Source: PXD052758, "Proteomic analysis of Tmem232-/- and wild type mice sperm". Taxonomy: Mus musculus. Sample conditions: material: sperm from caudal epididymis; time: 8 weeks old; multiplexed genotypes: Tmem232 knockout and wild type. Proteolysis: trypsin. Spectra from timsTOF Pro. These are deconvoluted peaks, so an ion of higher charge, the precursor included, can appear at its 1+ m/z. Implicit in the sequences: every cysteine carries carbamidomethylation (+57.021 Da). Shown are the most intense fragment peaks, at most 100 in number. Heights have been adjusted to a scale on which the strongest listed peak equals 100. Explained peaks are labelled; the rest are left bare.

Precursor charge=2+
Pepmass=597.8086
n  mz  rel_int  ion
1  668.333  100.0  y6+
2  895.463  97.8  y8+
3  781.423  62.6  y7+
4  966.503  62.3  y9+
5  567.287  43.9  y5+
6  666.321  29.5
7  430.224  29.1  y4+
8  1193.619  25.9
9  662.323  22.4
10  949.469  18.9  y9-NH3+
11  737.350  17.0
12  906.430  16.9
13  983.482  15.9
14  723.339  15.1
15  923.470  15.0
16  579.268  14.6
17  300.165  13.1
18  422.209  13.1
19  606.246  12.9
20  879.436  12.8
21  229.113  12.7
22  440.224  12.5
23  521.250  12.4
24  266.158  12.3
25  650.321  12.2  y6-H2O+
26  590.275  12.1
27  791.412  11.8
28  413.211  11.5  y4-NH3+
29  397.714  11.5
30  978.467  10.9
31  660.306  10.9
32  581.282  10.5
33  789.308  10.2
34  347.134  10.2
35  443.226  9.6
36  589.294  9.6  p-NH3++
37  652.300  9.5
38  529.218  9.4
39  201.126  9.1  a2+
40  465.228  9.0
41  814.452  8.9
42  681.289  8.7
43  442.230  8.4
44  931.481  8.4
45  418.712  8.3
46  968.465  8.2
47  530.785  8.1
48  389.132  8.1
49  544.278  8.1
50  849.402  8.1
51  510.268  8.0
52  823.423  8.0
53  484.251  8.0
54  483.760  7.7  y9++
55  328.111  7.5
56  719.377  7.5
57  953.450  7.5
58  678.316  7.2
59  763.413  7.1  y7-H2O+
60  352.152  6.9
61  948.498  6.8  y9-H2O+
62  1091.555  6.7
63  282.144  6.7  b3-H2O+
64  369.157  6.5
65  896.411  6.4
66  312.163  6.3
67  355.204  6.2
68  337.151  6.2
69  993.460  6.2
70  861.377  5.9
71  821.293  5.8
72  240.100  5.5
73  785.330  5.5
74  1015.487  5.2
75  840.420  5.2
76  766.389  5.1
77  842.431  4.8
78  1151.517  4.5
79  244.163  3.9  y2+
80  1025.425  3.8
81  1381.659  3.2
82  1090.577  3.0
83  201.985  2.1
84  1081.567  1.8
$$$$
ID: DLANLTHEGPK [0.99]
PTMs: none
Chemical formula: C51H83N15O18
Mass error: -1.2 ppm
Matched intensity: 43%
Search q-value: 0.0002
Source protein: Dynein axonemal heavy chain 17 (Dnah17, Q69Z23)
Species: Mus musculus